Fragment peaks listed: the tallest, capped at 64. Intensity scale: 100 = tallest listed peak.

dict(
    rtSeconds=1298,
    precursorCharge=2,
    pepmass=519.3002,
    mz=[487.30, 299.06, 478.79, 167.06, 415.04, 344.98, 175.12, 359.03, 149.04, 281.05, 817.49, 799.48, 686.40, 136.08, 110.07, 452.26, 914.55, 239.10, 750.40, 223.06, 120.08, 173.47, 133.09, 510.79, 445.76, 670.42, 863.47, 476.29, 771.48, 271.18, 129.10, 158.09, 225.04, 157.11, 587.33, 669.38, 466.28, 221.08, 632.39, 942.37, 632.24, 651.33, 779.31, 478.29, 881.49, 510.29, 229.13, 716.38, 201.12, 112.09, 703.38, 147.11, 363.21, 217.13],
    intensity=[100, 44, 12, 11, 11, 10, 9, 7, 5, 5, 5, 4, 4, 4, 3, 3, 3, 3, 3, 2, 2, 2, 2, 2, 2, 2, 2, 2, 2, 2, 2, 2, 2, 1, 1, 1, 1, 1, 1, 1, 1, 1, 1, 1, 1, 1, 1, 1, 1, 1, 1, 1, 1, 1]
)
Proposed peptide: RFSLM[+15.9949]VLR (fair, 70%); alternatively RFTLMTLR (speculative, 20%)
Another sequence also explains some of the peaks.
Explained peaks (best match):
m/z 487.30: p-CH4SO++
m/z 175.12: y1
m/z 817.49: y7-CH4SO
m/z 799.48: b7-CH4SO
m/z 686.40: b6-CH4SO
m/z 750.40: b6
m/z 120.08: Imm-F
m/z 510.79: p-NH3++
m/z 863.47: b7
m/z 271.18: y2-NH3
m/z 158.09: y1-NH3
m/z 157.11: y1-H2O
m/z 587.33: b5-CH4SO
m/z 651.33: b5
m/z 881.49: y7
m/z 510.29: p-H2O++
m/z 112.09: Imm-R-NH3
m/z 363.21: a3

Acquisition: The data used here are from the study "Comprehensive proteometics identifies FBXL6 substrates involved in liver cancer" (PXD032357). In terms of species, the sample is from Mus musculus. The study asks how FBXL6 overexpression in hepatocytes drives hepatocellular carcinoma by profiling ubiquitinated proteins. Liver tissues were compared: normal liver, tumour-adjacent tissue and HCC tumours from Fbxl6 LSL;Alb-Cre and Alb-Cre mice, with two replicates per tissue group. Conditions of this sample: material: liver tissue; health: normal tissue. The peptides come from proteins digested with trypsin. Fragment spectra were generated by HCD and measured on Orbitrap Fusion.